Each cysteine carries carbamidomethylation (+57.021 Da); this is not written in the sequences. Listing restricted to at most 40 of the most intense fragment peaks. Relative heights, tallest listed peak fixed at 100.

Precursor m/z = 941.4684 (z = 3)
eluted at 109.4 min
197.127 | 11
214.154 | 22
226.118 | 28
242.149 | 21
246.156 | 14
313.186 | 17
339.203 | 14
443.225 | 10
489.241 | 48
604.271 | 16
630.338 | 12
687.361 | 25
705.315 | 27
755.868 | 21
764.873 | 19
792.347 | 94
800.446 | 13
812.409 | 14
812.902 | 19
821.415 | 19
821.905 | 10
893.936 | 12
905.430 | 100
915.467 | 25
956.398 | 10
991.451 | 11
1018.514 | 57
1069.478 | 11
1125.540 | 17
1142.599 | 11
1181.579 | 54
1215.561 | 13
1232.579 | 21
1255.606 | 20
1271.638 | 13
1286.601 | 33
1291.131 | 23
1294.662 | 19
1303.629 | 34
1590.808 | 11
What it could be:
  QLAFISDREGDAPQLYILSTDGGEAR [0.99]
Modified residues: none; Formula: C122H192N34O43; Calculated mass: 2821.3883 Da; Error: -1.7 ppm; Backbone bonds with an ion: 14 of 25; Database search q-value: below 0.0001; Organism: Bacillus atrophaeus; Precursor neutral mass: 2821.383 Da; Residues whose order the peaks leave open: Q1-L2, F4-I5, S6-D11, P13-Q14, G22-E24, A25-R26
Peaks accounted for: 246.16 y2, 489.24 y5, 604.27 y6, 705.32 y7, 792.35 y8, 905.43 y9, 1018.51 y10, 1181.58 y11, 1294.66 y12, 1590.81 y15, 1125.54 y21++, 1255.61 y23++, 1291.13 y24++, 242.15 b2, 313.19 b3, 1232.58 b11, 1303.63 b12, 764.87 b14++, 821.42 b15++, 443.23 b4-NH3, 1215.56 b11-NH3, 1286.60 b12-NH3, 755.87 b14-H2O++, 812.41 b15-H2O++, 812.90 b15-NH3++, 893.94 b16-H2O++, 214.15 a2, 226.12 int. PQ, 339.20 int. PQL

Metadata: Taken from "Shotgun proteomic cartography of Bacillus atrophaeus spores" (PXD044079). Sample origin: Bacillus atrophaeus ATCC 9372. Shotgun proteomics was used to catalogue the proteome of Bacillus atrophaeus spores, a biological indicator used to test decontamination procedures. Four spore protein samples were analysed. The sample: strain: ATCC 9372; material: spores; extract: SDS-PAGE single band, trypsin digest. Proteins were proteolysed with trypsin. Acquired on Q Exactive HF.